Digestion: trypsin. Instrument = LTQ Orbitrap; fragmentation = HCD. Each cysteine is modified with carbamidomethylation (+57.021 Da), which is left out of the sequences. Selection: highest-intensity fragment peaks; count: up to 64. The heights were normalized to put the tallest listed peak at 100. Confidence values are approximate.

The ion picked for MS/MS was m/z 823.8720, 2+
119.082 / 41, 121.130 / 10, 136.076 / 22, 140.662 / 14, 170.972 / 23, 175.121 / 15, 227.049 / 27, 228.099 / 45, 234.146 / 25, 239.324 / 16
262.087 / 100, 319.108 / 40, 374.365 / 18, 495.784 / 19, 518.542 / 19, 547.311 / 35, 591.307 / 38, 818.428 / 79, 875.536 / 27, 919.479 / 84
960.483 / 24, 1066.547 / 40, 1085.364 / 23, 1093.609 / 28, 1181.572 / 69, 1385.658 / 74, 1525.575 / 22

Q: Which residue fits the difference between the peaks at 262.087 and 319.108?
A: It works out to 57.021, which fits glycine (G) (residue mass 57.021).

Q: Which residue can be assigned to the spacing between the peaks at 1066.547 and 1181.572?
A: That is a gap of 115.025, so it matches aspartate (D) (residue mass 115.027).

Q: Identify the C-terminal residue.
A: Lysine, K.

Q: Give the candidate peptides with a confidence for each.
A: TCGFDFTGAVEDISK
Posterior probability: 99%

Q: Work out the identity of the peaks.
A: 234.146 is y2 | 262.087 is b2 | 319.108 is b3 | 591.307 is y5 | 818.428 is y8 | 919.479 is y9 | 1066.547 is y10 | 1181.572 is y11 | 1385.658 is y13

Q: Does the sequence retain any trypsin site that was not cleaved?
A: The peptide contains none.

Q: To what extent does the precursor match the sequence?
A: The error is 0.0 ppm relative to the theoretical m/z of 823.8720.